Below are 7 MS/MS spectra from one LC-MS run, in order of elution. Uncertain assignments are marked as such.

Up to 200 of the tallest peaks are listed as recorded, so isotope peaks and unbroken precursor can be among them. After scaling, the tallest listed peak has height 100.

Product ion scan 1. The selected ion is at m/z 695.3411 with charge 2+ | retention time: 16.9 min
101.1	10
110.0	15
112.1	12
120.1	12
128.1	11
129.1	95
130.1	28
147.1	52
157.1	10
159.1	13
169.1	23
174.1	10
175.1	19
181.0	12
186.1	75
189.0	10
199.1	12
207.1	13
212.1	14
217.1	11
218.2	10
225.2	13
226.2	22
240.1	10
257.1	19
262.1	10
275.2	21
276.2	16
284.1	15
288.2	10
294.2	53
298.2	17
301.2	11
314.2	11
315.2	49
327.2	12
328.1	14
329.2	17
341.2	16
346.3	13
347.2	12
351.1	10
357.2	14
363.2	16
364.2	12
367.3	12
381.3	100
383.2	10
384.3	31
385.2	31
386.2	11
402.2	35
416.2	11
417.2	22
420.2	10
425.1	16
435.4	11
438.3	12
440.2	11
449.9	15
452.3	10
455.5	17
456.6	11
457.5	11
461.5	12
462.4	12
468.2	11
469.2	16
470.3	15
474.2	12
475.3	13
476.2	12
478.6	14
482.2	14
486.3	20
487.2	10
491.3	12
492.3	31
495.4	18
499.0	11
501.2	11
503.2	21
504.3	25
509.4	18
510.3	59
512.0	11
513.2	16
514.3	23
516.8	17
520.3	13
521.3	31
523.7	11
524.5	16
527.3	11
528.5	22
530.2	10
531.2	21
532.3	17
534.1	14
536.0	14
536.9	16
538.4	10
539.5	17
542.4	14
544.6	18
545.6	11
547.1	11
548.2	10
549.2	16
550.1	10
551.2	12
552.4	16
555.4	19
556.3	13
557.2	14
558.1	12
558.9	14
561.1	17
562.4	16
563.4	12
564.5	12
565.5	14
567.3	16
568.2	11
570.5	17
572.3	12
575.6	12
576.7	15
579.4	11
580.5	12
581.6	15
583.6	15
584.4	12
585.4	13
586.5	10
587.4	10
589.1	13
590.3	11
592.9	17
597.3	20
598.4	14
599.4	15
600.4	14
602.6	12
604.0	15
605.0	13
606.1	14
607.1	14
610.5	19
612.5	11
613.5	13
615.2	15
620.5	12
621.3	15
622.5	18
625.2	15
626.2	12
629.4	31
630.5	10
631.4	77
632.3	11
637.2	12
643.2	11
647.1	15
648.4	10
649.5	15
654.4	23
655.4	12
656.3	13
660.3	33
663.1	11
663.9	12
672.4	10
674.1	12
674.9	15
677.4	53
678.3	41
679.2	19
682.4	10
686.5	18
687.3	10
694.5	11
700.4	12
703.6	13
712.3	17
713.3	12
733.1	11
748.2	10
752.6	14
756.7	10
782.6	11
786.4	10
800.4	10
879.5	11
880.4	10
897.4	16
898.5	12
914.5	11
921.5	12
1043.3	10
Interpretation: unidentified

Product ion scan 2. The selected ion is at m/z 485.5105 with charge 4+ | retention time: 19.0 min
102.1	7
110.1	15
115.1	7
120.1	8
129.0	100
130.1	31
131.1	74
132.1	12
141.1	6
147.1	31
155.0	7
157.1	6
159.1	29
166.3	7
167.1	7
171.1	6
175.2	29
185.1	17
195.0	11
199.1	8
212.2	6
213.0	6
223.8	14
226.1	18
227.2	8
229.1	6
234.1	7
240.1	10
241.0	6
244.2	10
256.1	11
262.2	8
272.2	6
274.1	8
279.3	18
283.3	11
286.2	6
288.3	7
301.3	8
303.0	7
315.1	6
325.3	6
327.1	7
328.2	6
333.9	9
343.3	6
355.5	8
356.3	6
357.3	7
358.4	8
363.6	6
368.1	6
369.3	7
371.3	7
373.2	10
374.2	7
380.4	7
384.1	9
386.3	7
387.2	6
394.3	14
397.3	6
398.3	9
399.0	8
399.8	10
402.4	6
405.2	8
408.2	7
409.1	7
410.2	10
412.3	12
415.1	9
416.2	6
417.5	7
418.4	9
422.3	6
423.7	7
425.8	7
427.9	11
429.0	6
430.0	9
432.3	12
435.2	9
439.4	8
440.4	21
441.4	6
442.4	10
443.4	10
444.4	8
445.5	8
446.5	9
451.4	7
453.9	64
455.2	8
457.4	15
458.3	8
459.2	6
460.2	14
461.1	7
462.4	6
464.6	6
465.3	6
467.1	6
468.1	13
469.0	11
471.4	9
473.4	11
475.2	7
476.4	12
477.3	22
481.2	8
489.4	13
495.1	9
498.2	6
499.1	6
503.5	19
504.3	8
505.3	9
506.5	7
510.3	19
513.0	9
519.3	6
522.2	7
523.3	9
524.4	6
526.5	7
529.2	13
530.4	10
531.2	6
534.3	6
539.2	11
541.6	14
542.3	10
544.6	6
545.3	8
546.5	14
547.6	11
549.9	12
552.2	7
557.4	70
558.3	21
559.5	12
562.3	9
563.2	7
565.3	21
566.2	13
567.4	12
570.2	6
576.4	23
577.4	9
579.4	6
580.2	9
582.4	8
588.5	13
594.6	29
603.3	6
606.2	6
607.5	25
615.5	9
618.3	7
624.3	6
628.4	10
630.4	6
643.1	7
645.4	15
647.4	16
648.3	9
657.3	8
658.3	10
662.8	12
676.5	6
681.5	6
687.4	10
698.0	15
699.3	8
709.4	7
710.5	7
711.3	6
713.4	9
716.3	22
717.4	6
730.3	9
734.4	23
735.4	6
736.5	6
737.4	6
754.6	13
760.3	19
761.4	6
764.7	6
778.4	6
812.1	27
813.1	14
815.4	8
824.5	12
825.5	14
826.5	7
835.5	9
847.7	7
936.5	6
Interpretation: not identified

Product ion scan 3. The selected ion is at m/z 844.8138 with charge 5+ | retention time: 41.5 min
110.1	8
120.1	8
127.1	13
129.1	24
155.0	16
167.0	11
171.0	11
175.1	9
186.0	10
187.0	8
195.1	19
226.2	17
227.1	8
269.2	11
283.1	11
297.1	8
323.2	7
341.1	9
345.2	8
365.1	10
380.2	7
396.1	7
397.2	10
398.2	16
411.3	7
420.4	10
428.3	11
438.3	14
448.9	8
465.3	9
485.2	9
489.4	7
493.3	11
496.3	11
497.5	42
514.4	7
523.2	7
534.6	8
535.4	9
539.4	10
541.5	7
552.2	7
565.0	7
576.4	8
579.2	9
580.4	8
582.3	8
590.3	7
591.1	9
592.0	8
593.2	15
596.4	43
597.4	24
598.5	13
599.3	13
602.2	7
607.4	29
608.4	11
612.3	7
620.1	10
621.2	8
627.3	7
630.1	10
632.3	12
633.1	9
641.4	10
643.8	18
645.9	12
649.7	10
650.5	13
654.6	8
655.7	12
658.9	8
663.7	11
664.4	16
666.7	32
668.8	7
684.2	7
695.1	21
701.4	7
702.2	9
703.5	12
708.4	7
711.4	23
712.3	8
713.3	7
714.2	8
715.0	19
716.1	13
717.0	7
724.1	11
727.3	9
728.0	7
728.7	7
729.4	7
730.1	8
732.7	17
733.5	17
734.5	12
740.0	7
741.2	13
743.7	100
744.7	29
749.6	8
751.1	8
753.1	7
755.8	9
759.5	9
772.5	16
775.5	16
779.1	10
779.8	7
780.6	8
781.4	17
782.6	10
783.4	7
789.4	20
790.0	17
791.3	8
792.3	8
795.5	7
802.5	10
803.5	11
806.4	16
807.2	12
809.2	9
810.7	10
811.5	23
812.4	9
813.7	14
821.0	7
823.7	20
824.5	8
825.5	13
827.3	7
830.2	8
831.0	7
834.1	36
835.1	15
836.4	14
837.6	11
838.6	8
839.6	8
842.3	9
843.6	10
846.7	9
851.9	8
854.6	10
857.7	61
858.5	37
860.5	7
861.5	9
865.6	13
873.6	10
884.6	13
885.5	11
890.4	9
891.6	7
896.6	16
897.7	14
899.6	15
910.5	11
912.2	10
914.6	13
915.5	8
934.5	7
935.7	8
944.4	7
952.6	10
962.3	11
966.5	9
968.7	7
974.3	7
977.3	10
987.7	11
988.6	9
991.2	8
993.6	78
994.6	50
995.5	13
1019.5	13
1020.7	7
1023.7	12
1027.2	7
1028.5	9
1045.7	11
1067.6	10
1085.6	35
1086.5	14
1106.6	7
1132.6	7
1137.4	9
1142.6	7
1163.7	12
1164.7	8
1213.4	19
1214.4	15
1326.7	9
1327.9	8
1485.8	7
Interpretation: unassigned

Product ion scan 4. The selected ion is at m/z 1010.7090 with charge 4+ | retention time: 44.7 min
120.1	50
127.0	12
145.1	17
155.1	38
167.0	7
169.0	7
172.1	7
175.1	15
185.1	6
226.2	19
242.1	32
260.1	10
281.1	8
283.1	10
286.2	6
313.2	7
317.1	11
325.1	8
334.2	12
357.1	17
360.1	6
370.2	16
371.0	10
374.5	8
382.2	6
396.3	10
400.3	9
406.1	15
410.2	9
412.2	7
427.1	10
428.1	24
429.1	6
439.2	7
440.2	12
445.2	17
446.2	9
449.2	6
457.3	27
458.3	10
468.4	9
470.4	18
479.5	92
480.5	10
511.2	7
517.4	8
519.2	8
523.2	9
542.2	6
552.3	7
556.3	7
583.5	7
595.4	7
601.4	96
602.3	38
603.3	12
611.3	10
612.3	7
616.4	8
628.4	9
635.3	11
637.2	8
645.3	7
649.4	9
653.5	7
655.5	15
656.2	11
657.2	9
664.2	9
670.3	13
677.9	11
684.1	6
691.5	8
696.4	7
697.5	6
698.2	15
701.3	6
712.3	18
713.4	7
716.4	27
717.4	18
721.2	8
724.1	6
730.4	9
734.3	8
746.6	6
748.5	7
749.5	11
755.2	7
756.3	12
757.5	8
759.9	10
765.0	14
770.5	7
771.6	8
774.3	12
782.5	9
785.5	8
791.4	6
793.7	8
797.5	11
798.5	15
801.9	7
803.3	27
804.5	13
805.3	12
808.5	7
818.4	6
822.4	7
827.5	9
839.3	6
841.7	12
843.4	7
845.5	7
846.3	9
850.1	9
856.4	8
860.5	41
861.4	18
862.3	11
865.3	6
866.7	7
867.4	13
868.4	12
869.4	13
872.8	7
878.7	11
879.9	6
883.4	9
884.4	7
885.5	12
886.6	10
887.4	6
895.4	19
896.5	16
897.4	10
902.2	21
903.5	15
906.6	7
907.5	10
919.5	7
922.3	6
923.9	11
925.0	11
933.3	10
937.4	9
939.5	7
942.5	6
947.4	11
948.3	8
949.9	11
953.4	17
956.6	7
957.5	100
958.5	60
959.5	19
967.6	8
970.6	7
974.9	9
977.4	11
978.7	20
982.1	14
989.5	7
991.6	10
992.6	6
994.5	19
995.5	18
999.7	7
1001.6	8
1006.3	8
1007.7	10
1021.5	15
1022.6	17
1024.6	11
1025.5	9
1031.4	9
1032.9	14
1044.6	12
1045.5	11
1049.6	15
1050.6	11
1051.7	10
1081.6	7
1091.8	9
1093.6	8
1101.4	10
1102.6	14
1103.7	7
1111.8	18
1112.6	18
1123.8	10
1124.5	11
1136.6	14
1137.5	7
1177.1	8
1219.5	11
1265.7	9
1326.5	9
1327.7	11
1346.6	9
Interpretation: no reliable match

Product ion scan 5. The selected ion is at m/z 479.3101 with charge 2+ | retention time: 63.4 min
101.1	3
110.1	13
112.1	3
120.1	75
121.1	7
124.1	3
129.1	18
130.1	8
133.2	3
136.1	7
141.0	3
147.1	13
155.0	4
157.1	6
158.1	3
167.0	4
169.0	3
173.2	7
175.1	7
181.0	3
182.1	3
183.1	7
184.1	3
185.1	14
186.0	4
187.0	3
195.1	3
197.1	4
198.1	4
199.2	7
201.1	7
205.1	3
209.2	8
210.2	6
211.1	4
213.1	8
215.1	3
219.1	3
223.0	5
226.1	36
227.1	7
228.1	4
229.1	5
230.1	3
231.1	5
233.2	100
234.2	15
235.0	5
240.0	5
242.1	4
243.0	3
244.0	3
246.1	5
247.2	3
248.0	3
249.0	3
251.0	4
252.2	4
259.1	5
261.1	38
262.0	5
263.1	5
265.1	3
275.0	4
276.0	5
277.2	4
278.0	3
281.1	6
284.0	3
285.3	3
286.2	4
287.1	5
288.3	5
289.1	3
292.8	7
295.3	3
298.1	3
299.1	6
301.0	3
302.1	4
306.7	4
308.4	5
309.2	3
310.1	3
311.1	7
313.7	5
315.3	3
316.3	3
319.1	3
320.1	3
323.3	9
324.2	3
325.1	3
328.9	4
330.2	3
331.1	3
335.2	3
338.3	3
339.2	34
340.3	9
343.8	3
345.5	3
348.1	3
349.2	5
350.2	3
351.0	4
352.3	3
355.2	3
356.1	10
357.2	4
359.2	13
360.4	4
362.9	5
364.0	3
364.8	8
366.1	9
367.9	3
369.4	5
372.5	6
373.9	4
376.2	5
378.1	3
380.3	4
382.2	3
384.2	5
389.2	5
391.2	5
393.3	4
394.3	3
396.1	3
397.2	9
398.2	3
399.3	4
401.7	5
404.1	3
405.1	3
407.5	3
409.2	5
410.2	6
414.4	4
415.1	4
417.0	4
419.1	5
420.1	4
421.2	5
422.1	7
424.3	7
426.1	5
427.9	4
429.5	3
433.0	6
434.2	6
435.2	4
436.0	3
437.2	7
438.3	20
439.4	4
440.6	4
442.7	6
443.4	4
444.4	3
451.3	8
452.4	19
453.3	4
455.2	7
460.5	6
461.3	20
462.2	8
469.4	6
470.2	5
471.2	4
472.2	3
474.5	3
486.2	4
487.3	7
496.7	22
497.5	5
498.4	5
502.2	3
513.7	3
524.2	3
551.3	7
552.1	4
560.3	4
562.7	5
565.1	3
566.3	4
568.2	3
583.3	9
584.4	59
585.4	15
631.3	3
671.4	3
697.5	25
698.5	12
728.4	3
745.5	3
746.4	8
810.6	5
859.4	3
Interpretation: FIIPQIVK (high, 98%)
Share of listed intensity explained: 23%; Bond coverage: 5 of 7; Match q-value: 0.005; Protein's organism: Mus musculus
Fragment annotation: y1-H2O (129.1), y1 (147.1), a2 (233.2), y2 (246.1), b2 (261.1), b3-H2O (356.1), y3 (359.2), y3 13C (360.4), y5 (584.4), y5 13C (585.4), y6 (697.5), y6 13C (698.5)

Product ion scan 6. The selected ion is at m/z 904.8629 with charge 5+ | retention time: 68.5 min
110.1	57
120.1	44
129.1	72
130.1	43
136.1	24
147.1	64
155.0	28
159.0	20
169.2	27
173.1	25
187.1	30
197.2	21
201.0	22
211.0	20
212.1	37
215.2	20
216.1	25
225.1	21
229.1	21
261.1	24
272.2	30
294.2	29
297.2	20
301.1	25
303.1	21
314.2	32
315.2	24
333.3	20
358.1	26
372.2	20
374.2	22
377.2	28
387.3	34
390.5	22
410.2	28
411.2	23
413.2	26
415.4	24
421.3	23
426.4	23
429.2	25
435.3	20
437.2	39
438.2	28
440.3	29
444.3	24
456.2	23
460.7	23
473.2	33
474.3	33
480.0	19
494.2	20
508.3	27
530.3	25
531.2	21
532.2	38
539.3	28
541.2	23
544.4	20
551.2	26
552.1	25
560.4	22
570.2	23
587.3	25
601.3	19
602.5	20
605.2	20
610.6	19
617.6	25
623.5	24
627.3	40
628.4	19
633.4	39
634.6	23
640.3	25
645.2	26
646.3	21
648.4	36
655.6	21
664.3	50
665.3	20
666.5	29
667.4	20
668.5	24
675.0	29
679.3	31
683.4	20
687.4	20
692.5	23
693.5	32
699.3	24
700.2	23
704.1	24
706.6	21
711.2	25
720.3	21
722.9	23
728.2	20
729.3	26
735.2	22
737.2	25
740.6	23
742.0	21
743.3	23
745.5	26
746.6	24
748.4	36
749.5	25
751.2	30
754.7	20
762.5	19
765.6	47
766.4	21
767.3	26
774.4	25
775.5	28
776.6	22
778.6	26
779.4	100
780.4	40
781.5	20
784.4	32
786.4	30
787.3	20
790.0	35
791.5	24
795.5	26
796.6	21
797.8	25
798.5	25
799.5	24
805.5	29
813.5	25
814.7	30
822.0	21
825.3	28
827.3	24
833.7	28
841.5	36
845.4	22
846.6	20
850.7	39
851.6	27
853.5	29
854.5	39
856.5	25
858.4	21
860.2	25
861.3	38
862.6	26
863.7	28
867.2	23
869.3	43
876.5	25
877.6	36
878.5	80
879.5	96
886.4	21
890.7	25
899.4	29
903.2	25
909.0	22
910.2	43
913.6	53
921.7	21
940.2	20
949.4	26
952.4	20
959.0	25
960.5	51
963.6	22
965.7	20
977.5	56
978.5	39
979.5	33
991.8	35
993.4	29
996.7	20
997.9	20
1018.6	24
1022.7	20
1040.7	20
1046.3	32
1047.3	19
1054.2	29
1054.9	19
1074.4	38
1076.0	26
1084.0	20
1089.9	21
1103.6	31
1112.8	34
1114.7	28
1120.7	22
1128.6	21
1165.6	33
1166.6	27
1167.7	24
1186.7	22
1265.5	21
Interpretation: no confident match

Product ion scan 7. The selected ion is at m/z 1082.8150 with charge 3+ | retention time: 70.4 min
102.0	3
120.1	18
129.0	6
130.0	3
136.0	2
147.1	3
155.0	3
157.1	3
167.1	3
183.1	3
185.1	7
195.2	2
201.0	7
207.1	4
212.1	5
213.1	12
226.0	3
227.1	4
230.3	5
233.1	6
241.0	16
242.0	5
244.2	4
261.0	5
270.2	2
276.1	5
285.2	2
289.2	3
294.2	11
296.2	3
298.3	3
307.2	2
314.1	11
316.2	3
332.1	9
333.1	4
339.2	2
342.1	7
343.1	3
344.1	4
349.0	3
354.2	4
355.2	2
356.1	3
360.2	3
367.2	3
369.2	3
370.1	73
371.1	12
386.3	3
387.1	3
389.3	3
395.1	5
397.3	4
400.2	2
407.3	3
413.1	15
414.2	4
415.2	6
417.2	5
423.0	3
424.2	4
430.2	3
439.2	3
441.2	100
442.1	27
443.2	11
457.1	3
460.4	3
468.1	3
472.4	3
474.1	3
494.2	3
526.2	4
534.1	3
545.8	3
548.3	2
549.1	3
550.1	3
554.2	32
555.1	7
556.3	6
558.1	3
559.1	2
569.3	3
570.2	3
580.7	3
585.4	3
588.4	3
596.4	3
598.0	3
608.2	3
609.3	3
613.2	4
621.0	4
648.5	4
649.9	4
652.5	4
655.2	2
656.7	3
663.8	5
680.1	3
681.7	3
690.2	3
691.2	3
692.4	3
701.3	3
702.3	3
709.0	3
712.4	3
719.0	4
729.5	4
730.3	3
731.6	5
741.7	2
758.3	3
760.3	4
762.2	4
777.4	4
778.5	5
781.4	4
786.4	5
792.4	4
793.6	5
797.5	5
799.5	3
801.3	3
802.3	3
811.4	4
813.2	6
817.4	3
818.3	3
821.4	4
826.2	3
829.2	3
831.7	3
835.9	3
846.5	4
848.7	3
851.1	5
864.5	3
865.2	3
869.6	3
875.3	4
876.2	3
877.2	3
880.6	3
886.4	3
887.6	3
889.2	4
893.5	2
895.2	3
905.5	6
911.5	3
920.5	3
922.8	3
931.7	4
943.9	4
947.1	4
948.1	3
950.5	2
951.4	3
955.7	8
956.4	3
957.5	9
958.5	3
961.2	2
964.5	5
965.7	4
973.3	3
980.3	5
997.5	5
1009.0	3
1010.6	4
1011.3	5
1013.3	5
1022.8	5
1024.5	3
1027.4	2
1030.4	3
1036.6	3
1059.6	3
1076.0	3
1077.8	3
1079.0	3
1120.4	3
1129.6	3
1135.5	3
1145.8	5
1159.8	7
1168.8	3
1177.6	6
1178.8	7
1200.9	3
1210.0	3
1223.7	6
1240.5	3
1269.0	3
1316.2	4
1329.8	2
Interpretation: not identified

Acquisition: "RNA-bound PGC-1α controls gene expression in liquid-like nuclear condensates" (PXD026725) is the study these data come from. This sample is of Mus musculus origin. Proteolytic enzyme: trypsin. Fragment m/z values are accurate only to about 0.5.